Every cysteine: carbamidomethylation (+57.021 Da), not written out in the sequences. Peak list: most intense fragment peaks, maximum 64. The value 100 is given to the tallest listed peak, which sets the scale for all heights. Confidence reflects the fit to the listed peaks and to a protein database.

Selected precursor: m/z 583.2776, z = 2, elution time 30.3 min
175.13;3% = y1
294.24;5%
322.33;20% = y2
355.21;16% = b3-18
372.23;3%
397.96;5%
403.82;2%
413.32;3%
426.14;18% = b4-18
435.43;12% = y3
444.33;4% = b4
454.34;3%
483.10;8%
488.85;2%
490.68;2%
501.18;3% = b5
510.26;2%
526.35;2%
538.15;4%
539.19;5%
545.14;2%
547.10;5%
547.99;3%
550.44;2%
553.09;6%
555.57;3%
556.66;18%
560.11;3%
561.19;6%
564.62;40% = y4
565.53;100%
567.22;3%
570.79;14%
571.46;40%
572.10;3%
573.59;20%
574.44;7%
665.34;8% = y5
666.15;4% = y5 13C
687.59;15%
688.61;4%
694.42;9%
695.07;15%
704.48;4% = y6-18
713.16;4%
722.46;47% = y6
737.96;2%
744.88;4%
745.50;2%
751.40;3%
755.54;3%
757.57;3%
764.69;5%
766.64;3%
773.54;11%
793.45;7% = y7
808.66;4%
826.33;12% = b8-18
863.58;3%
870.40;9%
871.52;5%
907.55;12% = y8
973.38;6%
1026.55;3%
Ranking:
* EENAGTEIFR	very strong, 99%
Chemical formula: C49H76N14O19; Error: -0.4 ppm; Share of listed intensity explained: 34%; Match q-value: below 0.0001

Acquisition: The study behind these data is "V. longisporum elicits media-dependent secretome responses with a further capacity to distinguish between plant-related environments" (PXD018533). Taxonomy: Verticillium longisporum. Sample details: strain: Vl43; material: culture supernatant (exoproteome); medium: simulated xylem medium; time: 4 days in test medium after 4 days pre-culture. Digestion protease: trypsin. The fragmentation method was CID, and the measurements were made on LTQ Orbitrap Velos. Fragments were measured at unit resolution, so match them within 0.5 m/z.